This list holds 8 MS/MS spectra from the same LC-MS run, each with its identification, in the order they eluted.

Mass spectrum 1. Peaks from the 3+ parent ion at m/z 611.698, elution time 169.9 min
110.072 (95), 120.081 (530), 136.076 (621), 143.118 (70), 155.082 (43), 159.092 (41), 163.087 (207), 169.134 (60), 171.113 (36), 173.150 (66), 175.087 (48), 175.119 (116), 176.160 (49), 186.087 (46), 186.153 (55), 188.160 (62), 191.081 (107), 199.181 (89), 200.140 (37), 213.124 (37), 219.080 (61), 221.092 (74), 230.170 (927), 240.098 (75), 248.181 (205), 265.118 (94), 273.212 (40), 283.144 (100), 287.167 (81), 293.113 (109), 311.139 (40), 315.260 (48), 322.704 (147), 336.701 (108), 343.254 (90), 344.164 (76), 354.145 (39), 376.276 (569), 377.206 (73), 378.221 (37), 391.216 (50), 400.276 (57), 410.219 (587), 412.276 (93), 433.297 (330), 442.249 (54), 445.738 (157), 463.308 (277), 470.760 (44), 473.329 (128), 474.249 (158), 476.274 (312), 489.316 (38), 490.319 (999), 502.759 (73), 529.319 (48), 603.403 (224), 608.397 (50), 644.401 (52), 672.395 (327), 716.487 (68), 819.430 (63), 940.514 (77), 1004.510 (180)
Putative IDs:
* [TMT6plex]-M[Oxidation]VPVM[Oxidation]AGGILLGGK[TMT6plex], 99%
Modifications: a TMT 6/10/11-plex tag on the N-terminus, oxidation on M1, oxidation on M5 and a TMT 6/10/11-plex tag on K14
Formula: C76[13C]8H147N17[15N]2O21S2
From protein: Uncharacterized protein (EMIHUDRAFT_433371, R1FUT4)
Fragment assignments:
110.072 95 ?
120.081 530 ?
136.076 621 ?
143.118 70 ?
155.082 43 ?
159.092 41 ?
163.087 207 ?
169.134 60 ?
171.113 36 ?
173.150 66 ?
175.087 48 ?
175.119 116 ?
176.160 49 ?
186.087 46 int AGG
186.153 55 ?
188.160 62 ?
191.081 107 ?
199.181 89 ?
200.140 37 ?
213.124 37 ?
219.080 61 ?
221.092 74 ?
230.170 927 whole tag
240.098 75 ?
248.181 205 ?
265.118 94 ?
273.212 40 ?
283.144 100 ?
287.167 81 ?
293.113 109 ?
311.139 40 ?
315.260 48 ?
322.704 147 ?
336.701 108 ?
343.254 90 ?
344.164 76 int PVM[Oxidation]
354.145 39 ?
376.276 569 y1
377.206 73 b1
378.221 37 ?
391.216 50 ?
400.276 57 ?
410.219 587 ?
412.276 93 b2-CH4SO
433.297 330 y2
442.249 54 ?
445.738 157 ?
463.308 277 ?
470.760 44 ?
473.329 128 ?
474.249 158 ?
476.274 312 b2
489.316 38 ?
490.319 999 y3
502.759 73 ?
529.319 48 ?
603.403 224 y4
608.397 50 b4-CH4SO
644.401 52 a4
672.395 327 b4
716.487 68 y5
819.430 63 b5
940.514 77 b8-CH4SO
1004.510 180 b8

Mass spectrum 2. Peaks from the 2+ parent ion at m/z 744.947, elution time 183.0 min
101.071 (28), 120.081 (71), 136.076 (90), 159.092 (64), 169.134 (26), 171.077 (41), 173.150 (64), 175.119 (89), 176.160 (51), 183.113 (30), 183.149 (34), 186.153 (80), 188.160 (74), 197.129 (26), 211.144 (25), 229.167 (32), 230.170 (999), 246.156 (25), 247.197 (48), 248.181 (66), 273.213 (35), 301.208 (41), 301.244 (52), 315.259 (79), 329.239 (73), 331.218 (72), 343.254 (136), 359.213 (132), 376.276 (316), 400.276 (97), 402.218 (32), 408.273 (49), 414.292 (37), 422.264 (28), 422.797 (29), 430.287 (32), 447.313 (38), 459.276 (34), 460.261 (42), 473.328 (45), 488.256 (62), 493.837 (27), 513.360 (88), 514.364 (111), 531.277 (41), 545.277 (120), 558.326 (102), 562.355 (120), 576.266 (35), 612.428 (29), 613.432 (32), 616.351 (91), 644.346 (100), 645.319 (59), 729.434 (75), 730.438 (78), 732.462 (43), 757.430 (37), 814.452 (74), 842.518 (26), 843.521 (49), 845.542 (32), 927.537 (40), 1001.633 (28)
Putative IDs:
* [TMT6plex]-EEGVLGLWK[TMT6plex], 99%
Modifications: a TMT 6/10/11-plex tag on the N-terminus and a TMT 6/10/11-plex tag on K9
Formula: C64[13C]8H115N13[15N]2O18
From protein: Mitochondrial carrier protein (EMIHUDRAFT_455448, R1DIZ9)
Fragment assignments:
101.071 28 ?
120.081 71 ?
136.076 90 ?
159.092 64 Imm-W
169.134 26 ?
171.077 41 ?
173.150 64 ?
175.119 89 ?
176.160 51 ?
183.113 30 ?
183.149 34 ?
186.153 80 ?
188.160 74 ?
197.129 26 ?
211.144 25 ?
229.167 32 ?
230.170 999 whole tag
246.156 25 ?
247.197 48 ?
248.181 66 ?
273.213 35 ?
301.208 41 ?
301.244 52 ?
315.259 79 ?
329.239 73 ?
331.218 72 a1
343.254 136 ?
359.213 132 b1
376.276 316 y1
400.276 97 ?
402.218 32 ?
408.273 49 ?
414.292 37 ?
422.264 28 ?
422.797 29 ?
430.287 32 ?
447.313 38 ?
459.276 34 ?
460.261 42 a2
473.328 45 ?
488.256 62 b2
493.837 27 ?
513.360 88 ?
514.364 111 ?
531.277 41 ?
545.277 120 b3
558.326 102 ?
562.355 120 y2
576.266 35 ?
612.428 29 ?
613.432 32 ?
616.351 91 a4
644.346 100 b4
645.319 59 ?
729.434 75 a5
730.438 78 ?
732.462 43 y4
757.430 37 b5
814.452 74 b6
842.518 26 ?
843.521 49 ?
845.542 32 y5
927.537 40 b7
1001.633 28 y7

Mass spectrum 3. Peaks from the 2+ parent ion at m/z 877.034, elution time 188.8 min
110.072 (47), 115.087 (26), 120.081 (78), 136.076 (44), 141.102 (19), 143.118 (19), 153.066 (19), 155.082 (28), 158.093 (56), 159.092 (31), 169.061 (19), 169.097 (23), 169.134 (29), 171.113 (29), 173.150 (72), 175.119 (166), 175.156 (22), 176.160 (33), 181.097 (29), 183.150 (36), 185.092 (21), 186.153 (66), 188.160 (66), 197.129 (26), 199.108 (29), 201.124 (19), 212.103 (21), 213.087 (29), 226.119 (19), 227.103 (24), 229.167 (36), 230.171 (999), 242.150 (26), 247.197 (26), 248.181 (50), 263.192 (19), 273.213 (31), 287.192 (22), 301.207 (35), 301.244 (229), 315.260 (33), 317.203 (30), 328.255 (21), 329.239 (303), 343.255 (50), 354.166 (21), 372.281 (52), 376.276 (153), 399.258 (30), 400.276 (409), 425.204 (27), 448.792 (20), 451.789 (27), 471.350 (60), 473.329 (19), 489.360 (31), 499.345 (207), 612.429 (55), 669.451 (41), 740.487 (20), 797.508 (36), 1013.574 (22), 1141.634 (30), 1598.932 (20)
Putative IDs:
* [TMT6plex]-VAVIGAGVAGLQLAER, 99%
Modifications: a TMT 6/10/11-plex tag on the N-terminus
Formula: C75[13C]4H138N21[15N]O22
From protein: Flavin-containing monooxygenase (EMIHUDRAFT_413815, R1CZQ0)
Fragment assignments:
110.072 47 ?
115.087 26 ?
120.081 78 ?
136.076 44 ?
141.102 19 ?
143.118 19 ?
153.066 19 ?
155.082 28 ?
158.093 56 y1-NH3
159.092 31 ?
169.061 19 ?
169.097 23 ?
169.134 29 ?
171.113 29 ?
173.150 72 ?
175.119 166 y1
175.156 22 ?
176.160 33 ?
181.097 29 ?
183.150 36 ?
185.092 21 ?
186.153 66 ?
188.160 66 ?
197.129 26 ?
199.108 29 ?
201.124 19 ?
212.103 21 ?
213.087 29 ?
226.119 19 ?
227.103 24 ?
229.167 36 ?
230.171 999 whole tag
242.150 26 int IGA
247.197 26 ?
248.181 50 ?
263.192 19 ?
273.213 31 ?
287.192 22 ?
301.207 35 ?
301.244 229 a1
315.260 33 ?
317.203 30 ?
328.255 21 ?
329.239 303 b1
343.255 50 ?
354.166 21 ?
372.281 52 a2
376.276 153 ?
399.258 30 ?
400.276 409 b2
425.204 27 ?
448.792 20 ?
451.789 27 ?
471.350 60 a3
473.329 19 ?
489.360 31 ?
499.345 207 b3
612.429 55 b4
669.451 41 b5
740.487 20 b6
797.508 36 b7
1013.574 22 y10
1141.634 30 y12
1598.932 20 ?

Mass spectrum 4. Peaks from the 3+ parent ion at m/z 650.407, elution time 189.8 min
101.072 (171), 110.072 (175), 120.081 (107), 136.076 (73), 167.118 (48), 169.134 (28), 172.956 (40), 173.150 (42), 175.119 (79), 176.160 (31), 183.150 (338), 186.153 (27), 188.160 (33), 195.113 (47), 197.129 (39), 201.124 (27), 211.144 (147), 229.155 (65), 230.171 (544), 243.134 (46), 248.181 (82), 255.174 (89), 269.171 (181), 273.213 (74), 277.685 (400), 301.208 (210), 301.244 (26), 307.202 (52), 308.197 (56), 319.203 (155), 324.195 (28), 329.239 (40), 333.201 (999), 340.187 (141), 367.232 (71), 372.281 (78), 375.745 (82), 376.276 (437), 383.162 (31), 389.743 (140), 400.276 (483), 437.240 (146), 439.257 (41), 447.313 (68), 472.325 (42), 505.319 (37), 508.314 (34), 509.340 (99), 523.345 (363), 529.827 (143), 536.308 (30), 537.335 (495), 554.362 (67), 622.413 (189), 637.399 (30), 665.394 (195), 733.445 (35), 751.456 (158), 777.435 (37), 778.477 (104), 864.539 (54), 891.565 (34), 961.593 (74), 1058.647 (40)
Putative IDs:
* [TMT6plex]-AVHQLLPPIEVFK[TMT6plex], 99%
Modifications: a TMT 6/10/11-plex tag on the N-terminus and a TMT 6/10/11-plex tag on K13
Formula: C88[13C]8H155N19[15N]2O21
From protein: magnesium chelatase (EMIHUDRAFT_420555, R1BIU3)
Fragment assignments:
101.072 171 Imm-Q
110.072 175 Imm-H
120.081 107 Imm-F
136.076 73 ?
167.118 48 int PP-CO
169.134 28 ?
172.956 40 ?
173.150 42 ?
175.119 79 ?
176.160 31 ?
183.150 338 int LP-CO
186.153 27 ?
188.160 33 ?
195.113 47 int PP
197.129 39 ?
201.124 27 ?
211.144 147 int LP
229.155 65 ?
230.171 544 whole tag
243.134 46 int IE
248.181 82 ?
255.174 89 ?
269.171 181 b3 2+
273.213 74 a1
277.685 400 ?
301.208 210 b1
301.244 26 ?
307.202 52 ?
308.197 56 int LPP
319.203 155 ?
324.195 28 b4-H2O 2+
329.239 40 ?
333.201 999 b4 2+
340.187 141 int PIE
367.232 71 ?
372.281 78 a2
375.745 82 ?
376.276 437 y1
383.162 31 ?
389.743 140 b5 2+
400.276 483 b2
437.240 146 int PPIE
439.257 41 int PIEV
447.313 68 ?
472.325 42 ?
505.319 37 ?
508.314 34 ?
509.340 99 a3
523.345 363 y2
529.827 143 y7 2+
536.308 30 int PPIEV
537.335 495 b3
554.362 67 ?
622.413 189 y3
637.399 30 a4
665.394 195 b4
733.445 35 y4-H2O
751.456 158 y4
777.435 37 ?
778.477 104 b5
864.539 54 y5
891.565 34 b6
961.593 74 y6
1058.647 40 y7

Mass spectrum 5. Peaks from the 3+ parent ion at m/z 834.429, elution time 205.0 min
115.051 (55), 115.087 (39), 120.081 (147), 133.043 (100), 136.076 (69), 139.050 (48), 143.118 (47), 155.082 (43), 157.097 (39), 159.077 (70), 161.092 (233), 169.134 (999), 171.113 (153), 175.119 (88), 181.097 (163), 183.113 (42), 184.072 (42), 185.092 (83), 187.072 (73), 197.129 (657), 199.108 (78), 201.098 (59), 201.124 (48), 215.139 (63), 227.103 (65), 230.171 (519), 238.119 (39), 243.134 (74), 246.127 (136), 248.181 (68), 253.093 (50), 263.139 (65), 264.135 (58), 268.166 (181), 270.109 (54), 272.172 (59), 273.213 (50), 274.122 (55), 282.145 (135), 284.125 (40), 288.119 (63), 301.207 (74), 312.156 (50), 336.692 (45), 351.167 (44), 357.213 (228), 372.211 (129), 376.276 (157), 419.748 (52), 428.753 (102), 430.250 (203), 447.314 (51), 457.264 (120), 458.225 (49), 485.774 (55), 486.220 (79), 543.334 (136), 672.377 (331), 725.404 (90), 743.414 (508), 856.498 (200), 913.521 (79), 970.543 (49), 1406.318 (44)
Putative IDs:
* [TMT6plex]-AEIEALGGSC[Carbamidomethyl]IELSPTTGEPVAA, 90%
Modifications: a TMT 6/10/11-plex tag on the N-terminus and carbamidomethylation on C10
Formula: C104[13C]4H178N25[15N]O39S
Fragment assignments:
115.051 55 ?
115.087 39 ?
120.081 147 ?
133.043 100 Imm-C(cam)
136.076 69 ?
139.050 48 ?
143.118 47 ?
155.082 43 ?
157.097 39 ?
159.077 70 ?
161.092 233 y2
169.134 999 ?
171.113 153 ?
175.119 88 ?
181.097 163 ?
183.113 42 ?
184.072 42 ?
185.092 83 ?
187.072 73 ?
197.129 657 ?
199.108 78 ?
201.098 59 ?
201.124 48 ?
215.139 63 ?
227.103 65 ?
230.171 519 whole tag
238.119 39 ?
243.134 74 ?
246.127 136 ?
248.181 68 ?
253.093 50 ?
263.139 65 ?
264.135 58 ?
268.166 181 int PVA
270.109 54 int TGE-H2O
272.172 59 ?
273.213 50 a1
274.122 55 ?
282.145 135 ?
284.125 40 int GEP
288.119 63 int TGE
301.207 74 b1
312.156 50 ?
336.692 45 ?
351.167 44 ?
357.213 228 y4
372.211 129 ?
376.276 157 ?
419.748 52 ?
428.753 102 ?
430.250 203 b2
447.314 51 ?
457.264 120 ?
458.225 49 ?
485.774 55 ?
486.220 79 int PTTGE
543.334 136 b3
672.377 331 b4
725.404 90 b5-H2O
743.414 508 b5
856.498 200 b6
913.521 79 b7
970.543 49 b8
1406.318 44 ?

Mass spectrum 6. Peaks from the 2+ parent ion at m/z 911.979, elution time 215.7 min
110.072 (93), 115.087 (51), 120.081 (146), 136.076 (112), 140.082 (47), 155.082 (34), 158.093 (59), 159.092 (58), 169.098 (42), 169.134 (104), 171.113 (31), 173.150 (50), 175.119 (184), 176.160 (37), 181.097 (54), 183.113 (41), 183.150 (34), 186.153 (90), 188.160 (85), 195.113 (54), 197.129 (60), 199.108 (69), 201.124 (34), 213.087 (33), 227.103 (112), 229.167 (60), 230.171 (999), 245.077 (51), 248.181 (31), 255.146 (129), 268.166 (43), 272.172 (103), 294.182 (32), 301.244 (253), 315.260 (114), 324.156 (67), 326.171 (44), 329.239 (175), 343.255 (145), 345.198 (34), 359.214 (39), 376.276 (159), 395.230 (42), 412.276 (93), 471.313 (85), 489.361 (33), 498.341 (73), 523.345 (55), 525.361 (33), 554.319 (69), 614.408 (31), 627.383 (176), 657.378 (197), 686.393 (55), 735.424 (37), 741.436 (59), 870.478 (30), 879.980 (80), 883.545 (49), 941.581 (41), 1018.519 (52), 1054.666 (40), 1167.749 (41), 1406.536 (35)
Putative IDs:
* [TMT6plex]-VM[Oxidation]ITDEFDELLPR, 99%
Modifications: a TMT 6/10/11-plex tag on the N-terminus and oxidation on M2
Formula: C78[13C]4H132N17[15N]O26S
From protein: Histidine kinase/HSP90-like ATPase domain-containing protein (EMIHUDRAFT_449776, R1D521)
Fragment assignments:
110.072 93 ?
115.087 51 ?
120.081 146 Imm-F
136.076 112 ?
140.082 47 ?
155.082 34 ?
158.093 59 y1-NH3
159.092 58 ?
169.098 42 ?
169.134 104 ?
171.113 31 ?
173.150 50 ?
175.119 184 y1
176.160 37 ?
181.097 54 ?
183.113 41 ?
183.150 34 ?
186.153 90 ?
188.160 85 ?
195.113 54 ?
197.129 60 ?
199.108 69 ?
201.124 34 ?
213.087 33 ?
227.103 112 ?
229.167 60 ?
230.171 999 whole tag
245.077 51 ?
248.181 31 ?
255.146 129 y2-NH3
268.166 43 ?
272.172 103 y2
294.182 32 ?
301.244 253 a1
315.260 114 ?
324.156 67 ?
326.171 44 ?
329.239 175 b1
343.255 145 ?
345.198 34 ?
359.214 39 ?
376.276 159 ?
395.230 42 ?
412.276 93 b2-CH4SO
471.313 85 ?
489.361 33 ?
498.341 73 y4
523.345 55 ?
525.361 33 b3-CH4SO
554.319 69 ?
614.408 31 ?
627.383 176 y5
657.378 197 ?
686.393 55 ?
735.424 37 ?
741.436 59 b5-CH4SO
870.478 30 b6-CH4SO
879.980 80 precursor-CH4SO 2+
883.545 49 ?
941.581 41 ?
1018.519 52 y8
1054.666 40 ?
1167.749 41 ?
1406.536 35 ?
Likely interfering peptide: [TMT6plex]-LQADILGTPTLIIAR (2+), giving b2 471.313, b4 657.378, b6 883.545, y9 941.581, y10 1054.666, y11 1167.749

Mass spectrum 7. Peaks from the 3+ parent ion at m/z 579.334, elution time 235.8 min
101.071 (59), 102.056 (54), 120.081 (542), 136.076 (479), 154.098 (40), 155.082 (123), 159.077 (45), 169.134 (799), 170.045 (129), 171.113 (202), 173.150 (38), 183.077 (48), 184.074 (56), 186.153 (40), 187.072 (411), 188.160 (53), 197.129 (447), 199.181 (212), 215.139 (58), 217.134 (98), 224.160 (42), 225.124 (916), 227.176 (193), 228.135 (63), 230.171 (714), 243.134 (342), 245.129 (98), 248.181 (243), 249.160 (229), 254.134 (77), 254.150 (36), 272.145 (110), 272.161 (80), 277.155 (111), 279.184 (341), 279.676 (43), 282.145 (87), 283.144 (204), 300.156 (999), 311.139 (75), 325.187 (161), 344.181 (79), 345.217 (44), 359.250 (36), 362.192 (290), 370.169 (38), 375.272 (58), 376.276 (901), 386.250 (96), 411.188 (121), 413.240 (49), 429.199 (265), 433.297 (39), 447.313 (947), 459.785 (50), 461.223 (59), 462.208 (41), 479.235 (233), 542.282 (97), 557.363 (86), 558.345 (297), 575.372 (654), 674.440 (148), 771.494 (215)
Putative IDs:
* [Acetyl]-SLGELIYFPVQAK[TMT6plex], 99%
Modifications: acetylation on the N-terminus and a TMT 6/10/11-plex tag on K13
Formula: C80[13C]4H131N16[15N]O22
Fragment assignments:
101.071 59 Imm-Q
102.056 54 a1
120.081 542 Imm-F
136.076 479 Imm-Y
154.098 40 ?
155.082 123 ?
159.077 45 int GE-CO
169.134 799 int PV-CO
170.045 129 ?
171.113 202 int LG
173.150 38 ?
183.077 48 ?
184.074 56 ?
186.153 40 ?
187.072 411 int GE
188.160 53 ?
197.129 447 int PV
199.181 212 int LI-CO
215.139 58 a2
217.134 98 int FP-CO
224.160 42 y2 2+
225.124 916 b2-H2O
227.176 193 int LI
228.135 63 int VQ
230.171 714 whole tag
243.134 342 b2
245.129 98 int FP
248.181 243 ?
249.160 229 int IY-CO
254.134 77 ?
254.150 36 ?
272.145 110 ?
272.161 80 a3
277.155 111 int IY
279.184 341 ?
279.676 43 y3-NH3 2+
282.145 87 b3-H2O
283.144 204 int YF-CO
300.156 999 b3
311.139 75 int YF
325.187 161 int PVQ
344.181 79 ?
345.217 44 ?
359.250 36 y1-NH3
362.192 290 ?
370.169 38 ?
375.272 58 ?
376.276 901 y1
386.250 96 y5 2+
411.188 121 b4-H2O
413.240 49 int LGEL
429.199 265 b4
433.297 39 ?
447.313 947 y2
459.785 50 y6 2+
461.223 59 ?
462.208 41 ?
479.235 233 ?
542.282 97 b5
557.363 86 y3-H2O
558.345 297 y3-NH3
575.372 654 y3
674.440 148 y4
771.494 215 y5

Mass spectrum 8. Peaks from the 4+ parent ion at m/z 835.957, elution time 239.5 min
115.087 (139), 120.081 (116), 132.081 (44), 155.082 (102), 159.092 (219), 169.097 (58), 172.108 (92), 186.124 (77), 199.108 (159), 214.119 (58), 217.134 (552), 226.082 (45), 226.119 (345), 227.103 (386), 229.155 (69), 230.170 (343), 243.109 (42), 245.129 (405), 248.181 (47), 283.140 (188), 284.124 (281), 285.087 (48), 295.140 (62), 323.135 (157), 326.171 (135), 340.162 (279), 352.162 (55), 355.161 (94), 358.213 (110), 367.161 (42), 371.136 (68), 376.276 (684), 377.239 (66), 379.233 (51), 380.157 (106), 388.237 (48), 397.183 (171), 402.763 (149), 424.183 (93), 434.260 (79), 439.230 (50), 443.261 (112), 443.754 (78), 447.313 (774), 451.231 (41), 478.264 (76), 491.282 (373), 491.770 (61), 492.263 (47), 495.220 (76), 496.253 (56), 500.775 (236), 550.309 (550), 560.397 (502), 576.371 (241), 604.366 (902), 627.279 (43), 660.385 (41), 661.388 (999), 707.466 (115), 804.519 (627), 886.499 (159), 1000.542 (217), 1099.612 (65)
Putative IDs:
* [TMT6plex]-FGGIGPQNVVPEGASAPEVWDSIPFLAK[TMT6plex], 90%
Modifications: a TMT 6/10/11-plex tag on the N-terminus and a TMT 6/10/11-plex tag on K28
Formula: C150[13C]8H240N34[15N]2O43
Fragment assignments:
115.087 139 ?
120.081 116 Imm-F
132.081 44 ?
155.082 102 int GP
159.092 219 Imm-W
169.097 58 int AP
172.108 92 ?
186.124 77 int NV-CO
199.108 159 int PE-CO
214.119 58 int NV
217.134 552 int PF-CO
226.082 45 ?
226.119 345 int PQ
227.103 386 int PE
229.155 69 ?
230.170 343 whole tag
243.109 42 int QN
245.129 405 int PF
248.181 47 ?
283.140 188 int GPQ
284.124 281 int PEG
285.087 48 ?
295.140 62 ?
323.135 157 ?
326.171 135 int VPE
340.162 279 int PQN
352.162 55 ?
355.161 94 int PEGA
358.213 110 int IPF
367.161 42 ?
371.136 68 ?
376.276 684 y1
377.239 66 b1
379.233 51 ?
380.157 106 ?
388.237 48 ?
397.183 171 int GPQN
402.763 149 y5 2+
424.183 93 ?
434.260 79 b2
439.230 50 int PQNV
443.261 112 ?
443.754 78 ?
447.313 774 y2
451.231 41 ?
478.264 76 ?
491.282 373 b3
491.770 61 ?
492.263 47 ?
495.220 76 ?
496.253 56 ?
500.775 236 ?
550.309 550 ?
560.397 502 y3
576.371 241 a4
604.366 902 b4
627.279 43 int PEVWD
660.385 41 ?
661.388 999 b5
707.466 115 y4
804.519 627 y5
886.499 159 b7
1000.542 217 b8
1099.612 65 b9

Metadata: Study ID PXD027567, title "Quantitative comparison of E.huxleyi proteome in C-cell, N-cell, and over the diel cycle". Species of origin: Emiliania huxleyi. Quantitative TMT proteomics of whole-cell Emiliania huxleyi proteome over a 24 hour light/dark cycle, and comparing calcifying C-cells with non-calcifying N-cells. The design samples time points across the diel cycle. Proteins were digested with trypsin. Fragment spectra were generated by HCD and measured on Q Exactive HF.